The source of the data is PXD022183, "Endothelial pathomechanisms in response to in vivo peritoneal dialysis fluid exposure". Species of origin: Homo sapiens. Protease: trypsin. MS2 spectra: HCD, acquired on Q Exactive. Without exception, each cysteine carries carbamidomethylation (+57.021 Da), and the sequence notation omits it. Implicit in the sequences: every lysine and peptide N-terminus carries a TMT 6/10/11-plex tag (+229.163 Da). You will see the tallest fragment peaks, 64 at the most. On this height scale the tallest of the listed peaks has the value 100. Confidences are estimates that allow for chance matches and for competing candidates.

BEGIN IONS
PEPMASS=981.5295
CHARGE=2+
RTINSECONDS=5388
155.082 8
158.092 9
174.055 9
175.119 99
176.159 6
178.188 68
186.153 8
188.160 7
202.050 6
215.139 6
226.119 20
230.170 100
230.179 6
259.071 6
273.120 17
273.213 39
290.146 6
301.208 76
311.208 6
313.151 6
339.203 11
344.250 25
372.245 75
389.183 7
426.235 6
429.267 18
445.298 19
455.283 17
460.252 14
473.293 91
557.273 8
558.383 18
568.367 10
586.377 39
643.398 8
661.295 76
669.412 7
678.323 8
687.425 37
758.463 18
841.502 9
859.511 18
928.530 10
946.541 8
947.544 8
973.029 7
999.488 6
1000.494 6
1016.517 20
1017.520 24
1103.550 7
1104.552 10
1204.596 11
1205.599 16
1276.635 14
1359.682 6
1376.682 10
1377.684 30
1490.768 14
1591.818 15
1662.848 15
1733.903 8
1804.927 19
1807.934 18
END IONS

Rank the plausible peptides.
AATITATSPGALW(diox)GLDR
How sure: 0.90

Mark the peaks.
internal PG (155.08) | y1-NH3 (158.09) | y1 (175.12) | internal TI (215.14) | internal PGA (226.12) | tag ion (230.17) | y2-NH3 (273.12) | a1 (273.21) | y2 (290.15) | b1 (301.21) | internal SPGA (313.15) | internal PGAL (339.20) | a2 (344.25) | b2 (372.25) | internal LW(diox)G (389.18) | a3 (445.30) | b3-H2O (455.28) | y4 (460.25) | b3 (473.29) | internal PGALW(diox) (557.27) | a4 (558.38) | b4-H2O (568.37) | b4 (586.38) | y5-NH3 (661.30) | b5-H2O (669.41) | y5 (678.32) | b5 (687.43) | b6 (758.46) | b7-H2O (841.50) | b7 (859.51) | b8-H2O (928.53) | b8 (946.54) | b8 M+1 (947.54) | y9-NH3 (999.49) | y9-NH3 M+1 (1000.49) | y9 (1016.52) | y9 M+1 (1017.52) | y10 (1103.55) | y11 (1204.60) | y11 M+1 (1205.60) | y13 (1376.68)

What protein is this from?
cAMP-dependent protein kinase type II-beta regulatory subunit (PRKAR2B, P31323), residues 233 to 249.